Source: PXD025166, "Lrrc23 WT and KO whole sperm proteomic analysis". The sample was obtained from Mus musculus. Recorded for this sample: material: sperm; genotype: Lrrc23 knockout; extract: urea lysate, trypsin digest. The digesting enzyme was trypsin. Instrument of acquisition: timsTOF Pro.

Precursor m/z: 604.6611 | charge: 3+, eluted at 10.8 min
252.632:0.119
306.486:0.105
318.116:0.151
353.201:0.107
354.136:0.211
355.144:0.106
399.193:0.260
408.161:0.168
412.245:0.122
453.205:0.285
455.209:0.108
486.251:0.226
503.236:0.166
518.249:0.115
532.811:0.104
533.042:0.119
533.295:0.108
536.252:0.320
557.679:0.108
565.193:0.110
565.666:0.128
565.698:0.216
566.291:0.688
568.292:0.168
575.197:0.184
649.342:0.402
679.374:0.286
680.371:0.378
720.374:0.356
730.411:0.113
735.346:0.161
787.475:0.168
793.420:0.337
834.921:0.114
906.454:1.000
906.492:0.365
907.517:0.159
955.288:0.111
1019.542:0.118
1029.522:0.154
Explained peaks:
399.193	y3 +HDK
536.252	y4 +H
649.342	y5 +L
720.374	y6 +A
906.454	y7 +W
1019.542	y8 +L
680.371	y11++ +IIN
354.136	b3 +DTH
453.205	b4 +V
566.291	b5 +I
679.374	b6 +I
793.420	b7 +N
906.492	b8 +L
518.249	y4-H2O
503.236	int LHHD
Top hit: DTHVIINLWALHHDK 0.90
Modified residues: none
Elemental formula: C83H126N24O22
Error: +7.5 ppm
Bond coverage: 10 of 14
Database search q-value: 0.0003
Taxon: Mus musculus